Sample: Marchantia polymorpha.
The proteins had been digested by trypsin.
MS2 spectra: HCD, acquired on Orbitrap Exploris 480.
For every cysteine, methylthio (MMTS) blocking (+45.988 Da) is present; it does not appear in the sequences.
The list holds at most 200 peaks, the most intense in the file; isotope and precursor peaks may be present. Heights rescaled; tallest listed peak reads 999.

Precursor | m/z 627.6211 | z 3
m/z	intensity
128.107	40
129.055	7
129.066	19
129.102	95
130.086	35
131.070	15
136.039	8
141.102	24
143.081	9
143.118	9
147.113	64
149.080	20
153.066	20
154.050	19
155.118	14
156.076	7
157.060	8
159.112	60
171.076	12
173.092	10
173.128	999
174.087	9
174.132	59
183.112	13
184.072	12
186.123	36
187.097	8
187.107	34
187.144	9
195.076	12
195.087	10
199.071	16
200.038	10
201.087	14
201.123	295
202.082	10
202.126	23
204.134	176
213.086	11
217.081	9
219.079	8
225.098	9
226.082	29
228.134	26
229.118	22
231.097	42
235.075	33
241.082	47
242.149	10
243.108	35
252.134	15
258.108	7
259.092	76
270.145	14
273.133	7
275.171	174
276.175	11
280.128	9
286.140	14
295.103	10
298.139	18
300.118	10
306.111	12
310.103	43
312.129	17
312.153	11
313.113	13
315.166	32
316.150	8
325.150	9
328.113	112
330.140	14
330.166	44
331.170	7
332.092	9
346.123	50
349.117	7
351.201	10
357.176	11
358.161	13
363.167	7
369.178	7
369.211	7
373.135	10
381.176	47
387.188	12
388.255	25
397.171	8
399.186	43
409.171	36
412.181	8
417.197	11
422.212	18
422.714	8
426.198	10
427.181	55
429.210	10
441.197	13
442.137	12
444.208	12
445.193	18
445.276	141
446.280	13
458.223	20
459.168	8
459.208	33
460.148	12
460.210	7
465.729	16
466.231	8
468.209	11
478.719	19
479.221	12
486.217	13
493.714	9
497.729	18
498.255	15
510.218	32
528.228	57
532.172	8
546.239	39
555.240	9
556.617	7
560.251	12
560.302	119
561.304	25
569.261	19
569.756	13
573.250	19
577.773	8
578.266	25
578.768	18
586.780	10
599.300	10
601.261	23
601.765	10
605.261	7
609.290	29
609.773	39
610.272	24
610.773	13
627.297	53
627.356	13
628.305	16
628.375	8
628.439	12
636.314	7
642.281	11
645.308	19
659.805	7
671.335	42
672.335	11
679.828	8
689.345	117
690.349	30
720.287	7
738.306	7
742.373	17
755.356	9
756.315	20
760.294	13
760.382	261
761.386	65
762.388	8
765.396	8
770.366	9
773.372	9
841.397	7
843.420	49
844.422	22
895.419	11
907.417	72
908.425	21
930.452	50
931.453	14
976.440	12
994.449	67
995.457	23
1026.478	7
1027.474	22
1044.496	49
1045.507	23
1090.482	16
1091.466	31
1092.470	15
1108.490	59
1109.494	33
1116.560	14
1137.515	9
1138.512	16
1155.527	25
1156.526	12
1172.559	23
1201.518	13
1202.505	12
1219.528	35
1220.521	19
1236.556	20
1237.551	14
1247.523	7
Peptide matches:
#1 TVEESVQNSM[+15.9949]AEDGLAGK (99%)
Mods: oxidation on M10 | Elemental formula: C75H125N21O33S | Monoisotopic mass: 1879.8469 Da | Error: -2.9 ppm | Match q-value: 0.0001 | Source protein: Rhodanese domain-containing protein (AXG93_4295s1340, A0A176WAV0) | Location: 397-414 | Observed mass: 1879.841 Da | Order not fixed by the main ion series: T1-V2
Labelled peaks:
y1 147.113
y2 204.134
y3 275.171
y4 388.255
y5 445.276
y6 560.302
y7 689.345
y8 760.382
y9 907.417
y10 994.449
y10²⁺ 497.729
y11 1108.490
y12 1236.556
b2 201.123
b3 330.166
b4 459.208
b5 546.239
b6 645.308
b7 773.372
y1-H2O 129.102
y1-NH3 130.086
y2-H2O 186.123
y2-NH3 187.107
y7-H2O 671.335
y8-H2O 742.373
y9-CH4SO 843.420
y10-CH4SO 930.452
y10-H2O 976.440
y10-CH4SO²⁺ 465.729
y11-CH4SO 1044.496
y11-H2O 1090.482
y11-NH3 1091.466
y12-CH4SO 1172.559
y12-NH3 1219.528
y12-H2O²⁺ 609.773
y13-NH3²⁺ 659.805
b2-H2O 183.112
b3-H2O 312.153
b4-H2O 441.197
b5-H2O 528.228
b7-H2O 755.356
a2 173.128
internal-AG 129.066
internal-AE-CO 173.092
internal-NS-CO 174.087
internal-NS-H2O 184.072
internal-ES-H2O 199.071
internal-AE 201.087
internal-NS 202.082
internal-ES 217.081
internal-M[+15.9949]A 219.079
internal-VQ 228.134
internal-VE 229.118
internal-EE-CO 231.097
internal-SM[+15.9949] 235.075
internal-EE-H2O 241.082
internal-GLA 242.149
internal-QN 243.108
internal-EE 259.092
internal-DGL 286.140
internal-ESV-H2O 298.139
internal-SM[+15.9949]A 306.111
internal-QNS-H2O 312.129
internal-SVQ 315.166
internal-ESV 316.150
internal-EES-H2O 328.113
internal-QNS 330.140
internal-EES 346.123
internal-NSM[+15.9949] 349.117
internal-DGLA 357.176
internal-VEE 358.161
internal-AEDG 373.135
internal-SVQN 429.210
internal-ESVQ 444.208
internal-VEES 445.193
a2 isotope 174.132
b2 isotope 202.126
y3 isotope 276.175
b3 isotope 331.170
y5 isotope 446.280
b4 isotope 460.210
y10-CH4SO²⁺ isotope 466.231
y6 isotope 561.304
y12-H2O²⁺ isotope 610.272
y12-H2O²⁺ 2nd isotope 610.773
y7-H2O isotope 672.335
y7 isotope 690.349
y8 isotope 761.386
y8 2nd isotope 762.388
y9-CH4SO isotope 844.422
y9 isotope 908.425
y10-CH4SO isotope 931.453
y10 isotope 995.457
y11-CH4SO isotope 1045.507
y11-NH3 isotope 1092.470
y11 isotope 1109.494
y12-NH3 isotope 1220.521
y12 isotope 1237.551